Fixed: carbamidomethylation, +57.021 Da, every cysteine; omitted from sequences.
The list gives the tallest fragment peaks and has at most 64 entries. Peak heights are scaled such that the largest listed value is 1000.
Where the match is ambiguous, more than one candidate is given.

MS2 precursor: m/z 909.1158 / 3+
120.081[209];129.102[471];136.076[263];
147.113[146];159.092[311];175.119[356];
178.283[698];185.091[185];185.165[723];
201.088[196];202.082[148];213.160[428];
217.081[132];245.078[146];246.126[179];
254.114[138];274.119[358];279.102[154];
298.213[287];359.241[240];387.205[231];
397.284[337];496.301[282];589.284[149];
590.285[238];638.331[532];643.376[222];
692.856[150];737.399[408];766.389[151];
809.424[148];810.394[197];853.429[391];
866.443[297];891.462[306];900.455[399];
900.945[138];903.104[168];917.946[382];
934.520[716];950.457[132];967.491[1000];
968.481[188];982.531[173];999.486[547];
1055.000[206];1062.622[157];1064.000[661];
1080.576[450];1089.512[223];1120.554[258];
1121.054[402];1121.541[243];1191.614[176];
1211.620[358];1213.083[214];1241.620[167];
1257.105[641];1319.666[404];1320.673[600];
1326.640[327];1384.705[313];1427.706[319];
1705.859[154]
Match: IVSWLEYESSFSGEEMQKVHALR (99%)
Molecular formula: C122H185N31O38S
Explained peaks: 175.119 = y1 | 359.241 = y3 | 496.301 = y4 | 1384.705 = y12 | 692.856 = y12++ | 766.389 = y13++ | 1705.859 = y15 | 853.429 = y15++ | 917.946 = y16++ | 999.486 = y17++ | 1064.000 = y18++ | 1120.554 = y19++ | 1257.105 = y21++ | 213.160 = b2 | 891.462 = b7 | 1055.000 = y18-H2O++ | 1089.512 = b9-H2O | 185.165 = a2 | 903.104 = precursor-H2O+++ | 387.205 = internal-SWL | 120.081 = immonium F | 136.076 = immonium Y | 159.092 = immonium W | 1121.054 = y19++ iso1
Another precursor seems to contribute: STTTTDMITEVGTAFSR [z=2] - 638.331 = y6 | 737.399 = y7 | 866.443 = y8 | 967.491 = y9 | 1080.576 = y10 | 1211.620 = y11 | 1326.640 = y12

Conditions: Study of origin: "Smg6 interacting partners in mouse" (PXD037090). The origin of the sample is Mus musculus. Sample conditions: material: chromatoid body from testis; genotype: Smg6 germ-cell conditional knockout (Ngn3-Cre); extract: DDX4 immunoprecipitation (chromatoid body isolation). The protease here was trypsin. The instrument was LTQ Orbitrap Elite, and the fragmentation method was HCD.